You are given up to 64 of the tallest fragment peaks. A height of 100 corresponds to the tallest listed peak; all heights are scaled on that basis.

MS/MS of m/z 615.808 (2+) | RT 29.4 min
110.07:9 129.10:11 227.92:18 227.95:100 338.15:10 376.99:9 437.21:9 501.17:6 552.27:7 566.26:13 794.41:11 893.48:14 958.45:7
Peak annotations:
y5	552.27
y7	794.41
y8	893.48
b3	338.15
b4	437.21
b5	566.26
y1-H2O	129.10
H immonium	110.07
Proposed sequence: [+42.0106]-ASHVELYNGAK (0.90)
Molecular formula: C54H83N15O18; Intensity explained: 37%; Bonds covered: 4 of 10; Order not shown by the fragments: A1-H3, Y7-K11

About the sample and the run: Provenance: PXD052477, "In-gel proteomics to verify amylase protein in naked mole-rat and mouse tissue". Organisms in this study: Mus musculus and Heterocephalus glaber. The peptides come from proteins digested with trypsin. Precursors were fragmented using HCD; instrument: Orbitrap Exploris 480.